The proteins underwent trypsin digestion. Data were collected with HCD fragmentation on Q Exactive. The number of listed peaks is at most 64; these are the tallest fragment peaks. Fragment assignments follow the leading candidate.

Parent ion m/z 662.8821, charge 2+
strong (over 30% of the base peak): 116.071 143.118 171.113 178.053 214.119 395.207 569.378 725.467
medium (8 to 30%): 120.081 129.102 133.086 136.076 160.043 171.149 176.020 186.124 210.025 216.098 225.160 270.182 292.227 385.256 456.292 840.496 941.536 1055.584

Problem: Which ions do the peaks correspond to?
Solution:
143.12: a_2
171.11: b_2
725.47: y_7
569.38: y_5
116.07: y_1
214.12: internal VN
941.54: y_9
1055.58: y_10
840.50: y_8
456.29: y_4
216.10: internal NT
385.26: y_3
270.18: b_3
186.12: internal VN-28

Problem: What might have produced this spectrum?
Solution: AVVNTDGVLARLP
Chance of being right: 99%